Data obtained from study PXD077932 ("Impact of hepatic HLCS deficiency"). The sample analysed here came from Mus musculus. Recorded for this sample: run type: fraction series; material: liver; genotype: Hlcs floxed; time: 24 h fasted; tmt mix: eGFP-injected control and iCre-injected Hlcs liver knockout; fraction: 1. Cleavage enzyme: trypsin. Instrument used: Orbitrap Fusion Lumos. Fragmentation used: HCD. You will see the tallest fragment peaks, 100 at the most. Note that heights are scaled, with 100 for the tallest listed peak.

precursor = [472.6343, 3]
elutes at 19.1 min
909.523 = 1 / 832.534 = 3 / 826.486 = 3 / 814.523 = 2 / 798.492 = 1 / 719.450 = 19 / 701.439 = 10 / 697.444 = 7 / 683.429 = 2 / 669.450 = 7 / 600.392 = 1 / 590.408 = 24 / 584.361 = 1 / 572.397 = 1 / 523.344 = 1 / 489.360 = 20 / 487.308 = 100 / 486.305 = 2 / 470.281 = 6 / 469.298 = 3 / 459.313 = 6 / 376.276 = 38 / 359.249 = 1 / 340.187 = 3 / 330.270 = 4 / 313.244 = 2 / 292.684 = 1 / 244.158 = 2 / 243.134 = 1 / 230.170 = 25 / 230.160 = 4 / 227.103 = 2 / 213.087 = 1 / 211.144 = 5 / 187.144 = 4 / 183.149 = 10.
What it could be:
1. [+229.1629]-KEPLETLK[+229.1629] - possible
2. K[+229.1629]EPLETLK[+229.1629] - unlikely
Too few site-determining ions to place the modification firmly.
Neutral mass: 1414.881 Da
Fragment assignments for the first candidate:
internal PL-CO: 183.15
internal PL: 211.14
internal EP: 227.10
cleaved tag: 230.17
internal LE: 243.13
b2++: 244.16
b3++: 292.68
a1: 330.27
internal EPL: 340.19
y1-NH3: 359.25
y1: 376.28
a2: 459.31
b2-H2O: 469.30
b2-NH3: 470.28
b2: 487.31
y2: 489.36
y3-H2O: 572.40
b3: 584.36
y3: 590.41
a4: 669.45
b4: 697.44
y4-H2O: 701.44
y4: 719.45
a5: 798.49
y5-H2O: 814.52
b5: 826.49
y5: 832.53
b6-H2O: 909.52